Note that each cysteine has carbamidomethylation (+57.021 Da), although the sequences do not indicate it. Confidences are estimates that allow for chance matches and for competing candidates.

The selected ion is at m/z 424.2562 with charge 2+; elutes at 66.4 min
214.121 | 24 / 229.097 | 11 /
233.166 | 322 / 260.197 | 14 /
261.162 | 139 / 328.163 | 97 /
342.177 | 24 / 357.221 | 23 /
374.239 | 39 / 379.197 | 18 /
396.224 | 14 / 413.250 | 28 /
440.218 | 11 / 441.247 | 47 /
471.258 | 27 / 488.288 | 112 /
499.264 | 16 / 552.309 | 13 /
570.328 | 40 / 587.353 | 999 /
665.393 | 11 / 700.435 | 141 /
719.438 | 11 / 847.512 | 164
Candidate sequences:
#1 FIVNNLK (0.99)
Mods: none; Molecular formula: C40H66N10O10; Calculated mass: 846.4963 Da; Measured neutral mass: 846.498 Da; Order not shown by the fragments: L6-K7
Fragment matches:
214.121  internal VN
233.166  a2
260.197  y2
261.162  b2
328.163  internal VNN
342.177  internal NNL
374.239  y3
441.247  internal IVNN
471.258  y4-NH3
488.288  y4
570.328  y5-NH3
587.353  y5
700.435  y6

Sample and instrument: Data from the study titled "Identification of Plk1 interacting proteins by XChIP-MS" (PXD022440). Source species: Xenopus laevis. Protein digestion was performed with trypsin. Measurements were performed with TripleTOF 4600 as the instrument.